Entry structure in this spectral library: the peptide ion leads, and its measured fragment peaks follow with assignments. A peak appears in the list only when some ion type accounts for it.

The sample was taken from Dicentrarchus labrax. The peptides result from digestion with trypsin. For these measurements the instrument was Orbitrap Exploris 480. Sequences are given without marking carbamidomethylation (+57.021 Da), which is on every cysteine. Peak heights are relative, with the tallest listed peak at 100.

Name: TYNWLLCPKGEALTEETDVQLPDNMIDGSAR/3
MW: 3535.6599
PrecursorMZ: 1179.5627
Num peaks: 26
175.118 4 y1
237.123 5 a2
265.118 4 b2
379.160 5 b3
390.209 19 y4
505.238 11 y5
537.243 4 a4
538.245 8 y10++
565.241 6 b4
594.784 4 y11++
596.342 4 internal PKGEAL
618.317 5 y6
678.321 5 b5
774.386 4 b6-NH3
863.406 11 y8
951.452 3 b7
978.441 4 y9
1075.482 100 y10
1171.546 5 y11-NH3
1188.567 23 y11
1299.600 8 y12-NH3
1316.626 17 y12
1415.693 6 y13
1530.731 6 y14
1546.759 4 b13
1631.788 5 y15
Reliability: 99%

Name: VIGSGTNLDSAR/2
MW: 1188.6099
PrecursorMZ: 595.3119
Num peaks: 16
145.061 4 internal GS
171.113 3 internal IG
175.119 12 y1
185.165 72 a2
213.160 15 b2
270.180 4 b3
333.188 11 y3
448.216 7 y4
561.298 5 y5
675.342 8 y6
776.385 5 y7
833.412 14 y8
920.444 11 y9
959.452 7 y10-H2O
977.466 100 y10
1090.545 5 y11
Reliability: 99%